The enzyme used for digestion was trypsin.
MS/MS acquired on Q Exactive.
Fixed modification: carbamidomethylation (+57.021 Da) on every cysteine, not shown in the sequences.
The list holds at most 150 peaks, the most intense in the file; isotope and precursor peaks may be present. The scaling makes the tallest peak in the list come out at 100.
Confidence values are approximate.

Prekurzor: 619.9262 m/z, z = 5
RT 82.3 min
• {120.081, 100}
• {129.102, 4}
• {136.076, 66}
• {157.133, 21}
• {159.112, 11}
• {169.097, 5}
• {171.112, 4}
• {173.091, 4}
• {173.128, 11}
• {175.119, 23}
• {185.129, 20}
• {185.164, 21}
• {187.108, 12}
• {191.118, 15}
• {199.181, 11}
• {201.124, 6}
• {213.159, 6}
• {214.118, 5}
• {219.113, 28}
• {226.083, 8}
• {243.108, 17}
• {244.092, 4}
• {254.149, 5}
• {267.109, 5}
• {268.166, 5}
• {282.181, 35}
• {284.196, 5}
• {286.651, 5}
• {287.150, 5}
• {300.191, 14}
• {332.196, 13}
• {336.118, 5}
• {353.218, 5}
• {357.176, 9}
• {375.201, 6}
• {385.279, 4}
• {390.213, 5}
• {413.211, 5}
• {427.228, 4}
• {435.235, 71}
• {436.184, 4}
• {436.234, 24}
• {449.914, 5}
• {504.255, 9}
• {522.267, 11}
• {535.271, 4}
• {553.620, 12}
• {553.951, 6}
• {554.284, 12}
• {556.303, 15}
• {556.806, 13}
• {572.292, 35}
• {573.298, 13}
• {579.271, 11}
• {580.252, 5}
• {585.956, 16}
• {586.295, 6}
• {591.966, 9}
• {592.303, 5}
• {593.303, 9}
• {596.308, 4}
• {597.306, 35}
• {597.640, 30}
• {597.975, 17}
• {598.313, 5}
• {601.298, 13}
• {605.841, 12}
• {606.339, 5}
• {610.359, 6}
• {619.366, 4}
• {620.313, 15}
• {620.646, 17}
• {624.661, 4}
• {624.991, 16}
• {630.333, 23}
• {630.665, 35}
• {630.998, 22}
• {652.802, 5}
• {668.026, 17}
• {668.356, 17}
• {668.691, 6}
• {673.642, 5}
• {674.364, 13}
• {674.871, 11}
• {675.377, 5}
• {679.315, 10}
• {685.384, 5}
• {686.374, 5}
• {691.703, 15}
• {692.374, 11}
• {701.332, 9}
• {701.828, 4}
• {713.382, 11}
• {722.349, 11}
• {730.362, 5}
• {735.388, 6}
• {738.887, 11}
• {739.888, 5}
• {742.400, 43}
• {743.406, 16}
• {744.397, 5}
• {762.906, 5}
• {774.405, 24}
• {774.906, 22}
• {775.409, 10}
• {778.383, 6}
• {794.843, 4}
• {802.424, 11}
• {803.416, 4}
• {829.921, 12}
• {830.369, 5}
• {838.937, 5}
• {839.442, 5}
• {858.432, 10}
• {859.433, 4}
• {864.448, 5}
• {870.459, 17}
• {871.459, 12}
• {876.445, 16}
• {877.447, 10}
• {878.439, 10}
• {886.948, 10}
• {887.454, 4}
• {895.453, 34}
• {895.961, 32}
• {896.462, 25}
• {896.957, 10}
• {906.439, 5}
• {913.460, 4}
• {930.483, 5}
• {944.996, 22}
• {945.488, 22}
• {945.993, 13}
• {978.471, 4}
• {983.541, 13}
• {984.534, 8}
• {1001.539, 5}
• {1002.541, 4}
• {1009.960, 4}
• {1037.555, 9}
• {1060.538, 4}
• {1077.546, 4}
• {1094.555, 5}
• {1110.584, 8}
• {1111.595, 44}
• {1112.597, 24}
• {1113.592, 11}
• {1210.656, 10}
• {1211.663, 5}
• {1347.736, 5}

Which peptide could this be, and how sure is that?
{"VSLLGADGYFALVNQAEHVGALQGLHPYR": 0.99}

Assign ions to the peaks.
120.081 [imm F], 136.076 [imm Y], 157.133 [internal-AL-CO], 159.112 [a2], 169.097 [b2-H2O], 171.112 [internal-LG], 173.128 [internal-SL-CO], 175.119 [y1], 185.129 [internal-AL], 185.164 [internal-LV-CO], 187.108 [b2], 191.118 [internal-FA-CO], 201.124 [internal-SL], 213.159 [internal-LV], 214.118 [internal-VN], 219.113 [internal-FA], 243.108 [internal-NQ], 244.092 [internal-GAD], 267.109 [internal-EH], 282.181 [b3-H2O], 284.196 [internal-LLG], 286.651 [y4++], 300.191 [b3], 332.196 [internal-FAL], 336.118 [internal-DGY], 357.176 [internal-LGAD], 413.211 [internal-VNQA], 435.235 [y3], 436.234 [internal-QGLH], 449.914 [y12+++], 554.284 [y4-H2O], 556.303 [y10++], 556.806 [y10++ M+1], 572.292 [y4], 573.298 [y4 M+1], 597.306 [y16+++], 597.640 [y16+++ M+1], 597.975 [y16+++ M+2], 598.313 [y16+++ M+3], 605.841 [y11++], 606.339 [y11++ M+1], 630.333 [y17+++], 630.665 [y17+++ M+1], 630.998 [y17+++ M+2], 668.026 [y18+++], 668.356 [y18+++ M+1], 668.691 [y18+++ M+2], 674.364 [y12++], 674.871 [y12++ M+1], 675.377 [y12++ M+2], 685.384 [y5], 691.703 [y19+++], 713.382 [b8], 738.887 [y13++], 742.400 [y6], 743.406 [y6 M+1], 744.397 [y6 M+2], 774.405 [y14++], 774.906 [y14++ M+1], 775.409 [y14++ M+2], 829.921 [y15-NH3++], 858.432 [b9-H2O], 859.433 [b9-H2O M+1], 870.459 [y7], 871.459 [y7 M+1], 876.445 [b9], 877.447 [b9 M+1], 878.439 [b9 M+2], 886.948 [y16-NH3++], 887.454 [y16-NH3++ M+1], 895.453 [y16++], 895.961 [y16++ M+1], 896.462 [y16++ M+2], 896.957 [y16++ M+3], 944.996 [y17++], 945.488 [y17++ M+1], 945.993 [y17++ M+2], 983.541 [y8], 984.534 [y8 M+1], 1001.539 [y18++], 1037.555 [y9-NH3], 1094.555 [b11], 1110.584 [y20++], 1111.595 [y10], 1112.597 [y10 M+1], 1113.592 [y10 M+2], 1210.656 [y11], 1211.663 [y11 M+1], 1347.736 [y12]

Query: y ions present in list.
y1, y3, y4, y5, y6, y7, y8, y10, y11, y12, y13, y14, y16, y17, y18, y19 and y20.

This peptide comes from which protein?
Glycerol-3-phosphate dehydrogenase 2 (glpD2, P9WN79), residues 418 to 446.